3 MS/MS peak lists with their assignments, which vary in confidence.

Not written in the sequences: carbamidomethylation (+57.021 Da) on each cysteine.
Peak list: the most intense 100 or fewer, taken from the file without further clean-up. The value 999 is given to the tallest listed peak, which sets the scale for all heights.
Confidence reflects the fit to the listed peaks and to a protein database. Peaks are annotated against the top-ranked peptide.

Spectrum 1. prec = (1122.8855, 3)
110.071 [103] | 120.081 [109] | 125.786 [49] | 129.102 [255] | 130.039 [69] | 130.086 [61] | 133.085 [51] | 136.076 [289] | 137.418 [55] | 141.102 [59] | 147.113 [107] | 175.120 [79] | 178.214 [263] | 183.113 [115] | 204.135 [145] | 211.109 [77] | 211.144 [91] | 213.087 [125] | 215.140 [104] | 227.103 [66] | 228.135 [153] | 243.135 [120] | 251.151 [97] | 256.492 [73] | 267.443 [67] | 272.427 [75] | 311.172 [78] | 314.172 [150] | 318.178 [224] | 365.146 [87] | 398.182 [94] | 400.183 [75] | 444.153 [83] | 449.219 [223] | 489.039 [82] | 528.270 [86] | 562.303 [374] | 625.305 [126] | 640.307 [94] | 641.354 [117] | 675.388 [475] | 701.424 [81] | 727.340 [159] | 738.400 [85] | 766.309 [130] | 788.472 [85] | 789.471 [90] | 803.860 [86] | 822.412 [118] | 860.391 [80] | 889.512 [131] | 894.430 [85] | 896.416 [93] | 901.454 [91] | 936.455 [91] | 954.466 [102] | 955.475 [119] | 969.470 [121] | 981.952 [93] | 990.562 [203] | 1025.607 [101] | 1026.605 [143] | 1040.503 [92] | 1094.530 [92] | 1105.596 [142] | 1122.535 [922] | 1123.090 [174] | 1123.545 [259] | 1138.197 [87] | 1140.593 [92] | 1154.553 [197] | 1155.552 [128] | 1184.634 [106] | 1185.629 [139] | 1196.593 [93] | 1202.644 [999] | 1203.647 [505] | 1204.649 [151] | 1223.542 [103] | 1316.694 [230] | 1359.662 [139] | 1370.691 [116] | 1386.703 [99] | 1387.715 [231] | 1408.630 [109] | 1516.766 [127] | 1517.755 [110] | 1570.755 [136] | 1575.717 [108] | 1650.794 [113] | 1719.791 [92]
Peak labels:
y1 +K	147.113
y2 +G	204.135
y3 +N	318.178
y4 +M	449.219
y5 +L	562.303
y6 +L	675.388
y7 +I	788.472
y8 +T	889.512
y9 +T	990.562
y10 +D	1105.596
y11 +P	1202.644
y12 +N	1316.694
y13 +A	1387.715
y14 +E	1516.766
b2 +LN	228.135
b4 +GD	400.183
b8	896.416
y1-H2O	129.102
y1-NH3	130.086
y11-H2O	1184.634
y11-NH3	1185.629
y13-NH3	1370.691
b2-NH3	211.109
b7-NH3	766.309
b15-NH3^2	860.391
int(PD)	213.087
int(TI)	215.140
int(IE)	243.135
int(HI)	251.151
int(IEA)	314.172
int(PYH)	398.182
int(PDTTI)	528.270
int(PYHIE)	640.307
int(PDTTIL)	641.354
int(PYHIES)	727.340
immonium H	110.071
immonium Y	136.076
y7 iso1	789.471
y11 iso1	1203.647
y11 iso2	1204.649
y14 iso1	1517.755
Possible peptides:
#1 LNGDGYYLNPYHIESIEANPDTTILLMNGK at M+1, likely, 80%
#2 LNGDGYYLN(deam)PYHIESIEANPDTTILLMNGK, long shot, 10%
A deamidated peptide is hard to tell from a heavier isotope of the unmodified one.
Measured neutral mass: 3365.635 Da (M+1 peak)

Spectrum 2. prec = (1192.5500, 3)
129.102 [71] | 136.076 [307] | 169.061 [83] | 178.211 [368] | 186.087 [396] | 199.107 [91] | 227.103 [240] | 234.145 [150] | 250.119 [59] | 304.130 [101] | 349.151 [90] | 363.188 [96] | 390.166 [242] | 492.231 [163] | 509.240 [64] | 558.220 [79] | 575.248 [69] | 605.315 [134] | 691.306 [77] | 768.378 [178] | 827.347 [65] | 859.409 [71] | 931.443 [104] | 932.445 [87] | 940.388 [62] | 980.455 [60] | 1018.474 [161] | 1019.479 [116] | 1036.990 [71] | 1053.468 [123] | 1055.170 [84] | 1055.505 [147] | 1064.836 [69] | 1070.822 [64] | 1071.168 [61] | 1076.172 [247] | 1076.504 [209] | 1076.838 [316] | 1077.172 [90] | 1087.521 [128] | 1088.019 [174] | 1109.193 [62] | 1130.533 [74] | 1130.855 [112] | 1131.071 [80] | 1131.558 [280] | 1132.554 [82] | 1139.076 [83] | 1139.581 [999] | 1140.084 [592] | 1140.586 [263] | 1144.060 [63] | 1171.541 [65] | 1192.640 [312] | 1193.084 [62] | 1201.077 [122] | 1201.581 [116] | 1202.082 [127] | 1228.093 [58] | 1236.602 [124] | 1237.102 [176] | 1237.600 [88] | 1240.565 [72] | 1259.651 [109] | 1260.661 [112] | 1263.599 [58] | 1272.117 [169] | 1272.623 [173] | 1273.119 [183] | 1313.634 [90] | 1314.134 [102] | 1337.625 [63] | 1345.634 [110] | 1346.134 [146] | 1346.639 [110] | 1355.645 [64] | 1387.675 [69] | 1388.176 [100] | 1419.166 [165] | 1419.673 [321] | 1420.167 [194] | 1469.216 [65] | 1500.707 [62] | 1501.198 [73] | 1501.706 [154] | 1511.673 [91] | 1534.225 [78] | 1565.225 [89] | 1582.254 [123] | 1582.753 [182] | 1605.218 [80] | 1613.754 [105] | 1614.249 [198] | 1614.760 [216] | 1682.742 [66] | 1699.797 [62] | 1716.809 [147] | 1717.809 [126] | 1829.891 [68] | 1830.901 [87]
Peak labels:
y2 +SK	234.145
y3 +E	363.188
y4 +E	492.231
y5 +I	605.315
y6 +Y	768.378
y7 +Y	931.443
y8 +S	1018.474
y9 +L	1131.558
y10 +K	1259.651
y14	1716.809
y15 +I	1829.891
y17^2 +NE	1036.990
y18^2 +T	1087.521
y19^2 +L	1144.060
y20^2 +N	1201.077
y21^2 +A	1236.602
y22^2 +A	1272.117
y23^2 +M(ox)	1345.634
y24^2 +F	1419.166
y25^2 +Y	1500.707
y26^2 +E	1565.225
y27^2 +P	1613.754
y27^3	1076.172
y28^3 +Y	1130.533
b2 +AN	186.087
b3 +Y	349.151
b5 +PE	575.248
y1-H2O	129.102
y14-NH3	1699.797
y21-NH3^2	1228.093
y22-NH3^2	1263.599
y23-CH4SO^2	1313.634
b2-NH3	169.061
b5-NH3	558.220
b12-CH4SO	1337.625
int(PE-CO)	199.107
int(PE)	227.103
int(YPE)	390.166
immonium Y	136.076
y7 iso1	932.445
y8 iso1	1019.479
y27^3 iso1	1076.504
y27^3 iso2	1076.838
y27^3 iso3	1077.172
y18^2 iso1	1088.019
y28^3 iso1	1130.855
y9 iso1	1132.554
y20^2 iso1	1201.581
y20^2 iso2	1202.082
y21^2 iso1	1237.102
y21^2 iso2	1237.600
y10 iso1	1260.661
y22^2 iso1	1272.623
y22^2 iso2	1273.119
y23-CH4SO^2 iso1	1314.134
y23^2 iso1	1346.134
y23^2 iso2	1346.639
y24^2 iso1	1419.673
y24^2 iso2	1420.167
y25^2 iso1	1501.198
y25^2 iso2	1501.706
y27^2 iso1	1614.249
y27^2 iso2	1614.760
y14 iso1	1717.809
y15 iso1	1830.901
Possible peptides:
#1 ANYPEYFM(ox)AANLTNEINNNDKLSYYIEESK at M+1, near certain, 99%
Explained intensity: 64%
Measured neutral mass: 3574.628 Da (M+1 peak)
Order not fixed by the main ion series: A1-N2, N14-E15, N17-D20, S29-K30

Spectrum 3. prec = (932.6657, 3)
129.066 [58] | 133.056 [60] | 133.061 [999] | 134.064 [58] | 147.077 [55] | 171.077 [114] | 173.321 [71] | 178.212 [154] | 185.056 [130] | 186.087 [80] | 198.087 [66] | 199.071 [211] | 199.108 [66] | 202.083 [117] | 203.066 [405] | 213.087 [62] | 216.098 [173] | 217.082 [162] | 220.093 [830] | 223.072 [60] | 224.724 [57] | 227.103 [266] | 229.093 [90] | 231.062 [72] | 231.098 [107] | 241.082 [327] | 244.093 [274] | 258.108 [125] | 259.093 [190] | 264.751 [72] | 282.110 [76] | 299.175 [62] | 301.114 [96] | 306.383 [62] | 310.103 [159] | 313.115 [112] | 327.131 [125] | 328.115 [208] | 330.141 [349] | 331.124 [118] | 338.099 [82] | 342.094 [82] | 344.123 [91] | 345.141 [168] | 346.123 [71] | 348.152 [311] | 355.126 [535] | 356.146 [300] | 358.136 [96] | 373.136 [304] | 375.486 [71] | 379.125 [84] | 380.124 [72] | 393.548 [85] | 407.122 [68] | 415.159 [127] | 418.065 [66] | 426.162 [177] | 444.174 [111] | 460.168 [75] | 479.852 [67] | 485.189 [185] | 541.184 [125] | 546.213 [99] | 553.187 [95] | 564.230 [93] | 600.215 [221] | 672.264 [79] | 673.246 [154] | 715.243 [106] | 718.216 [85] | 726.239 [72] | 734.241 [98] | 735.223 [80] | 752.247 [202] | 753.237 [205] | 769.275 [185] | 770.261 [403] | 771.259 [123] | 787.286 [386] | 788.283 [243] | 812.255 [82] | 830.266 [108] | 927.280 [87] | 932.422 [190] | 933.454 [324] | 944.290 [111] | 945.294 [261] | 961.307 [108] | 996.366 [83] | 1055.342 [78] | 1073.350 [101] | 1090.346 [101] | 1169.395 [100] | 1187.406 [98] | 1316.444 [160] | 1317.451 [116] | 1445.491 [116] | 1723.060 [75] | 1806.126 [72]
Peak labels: none
Possible peptides: not identified
Measured neutral mass: 2794.975 Da

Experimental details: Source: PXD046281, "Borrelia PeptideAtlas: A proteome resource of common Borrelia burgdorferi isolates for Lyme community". The origin of the sample is Borreliella burgdorferi.